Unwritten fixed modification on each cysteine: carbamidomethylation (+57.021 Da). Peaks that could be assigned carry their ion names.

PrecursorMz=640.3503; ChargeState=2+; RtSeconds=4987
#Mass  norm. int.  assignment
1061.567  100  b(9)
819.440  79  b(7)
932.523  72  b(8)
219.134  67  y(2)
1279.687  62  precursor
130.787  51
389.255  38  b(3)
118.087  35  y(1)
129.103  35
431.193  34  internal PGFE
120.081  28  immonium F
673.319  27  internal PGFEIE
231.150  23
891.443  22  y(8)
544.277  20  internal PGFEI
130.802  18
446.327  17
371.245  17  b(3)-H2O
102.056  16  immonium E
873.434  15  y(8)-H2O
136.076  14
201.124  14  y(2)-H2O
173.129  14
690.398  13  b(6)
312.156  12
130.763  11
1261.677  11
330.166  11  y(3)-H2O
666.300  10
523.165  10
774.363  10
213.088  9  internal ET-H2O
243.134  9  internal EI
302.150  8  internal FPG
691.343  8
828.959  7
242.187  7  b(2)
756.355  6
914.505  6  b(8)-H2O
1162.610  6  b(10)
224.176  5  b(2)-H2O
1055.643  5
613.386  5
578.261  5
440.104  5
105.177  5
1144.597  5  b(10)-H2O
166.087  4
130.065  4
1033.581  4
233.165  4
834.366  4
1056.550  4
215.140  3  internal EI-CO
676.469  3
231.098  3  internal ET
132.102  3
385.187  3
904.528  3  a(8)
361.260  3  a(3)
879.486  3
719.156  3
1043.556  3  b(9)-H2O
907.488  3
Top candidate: KLFPGFEIETV
ID confidence: 0.99
Backbone bonds with an ion: 7 of 10
Protein: Asparagine synthetase [glutamine-hydrolyzing] (ASNS, P08243)
Location: 221-231
Organism: Homo sapiens
Observed mass: 1278.686 Da

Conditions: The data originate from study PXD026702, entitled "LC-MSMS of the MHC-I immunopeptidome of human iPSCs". Sampled organism(s): Homo sapiens. Protease digestion: not performed. Note that the instrument was Q Exactive HF.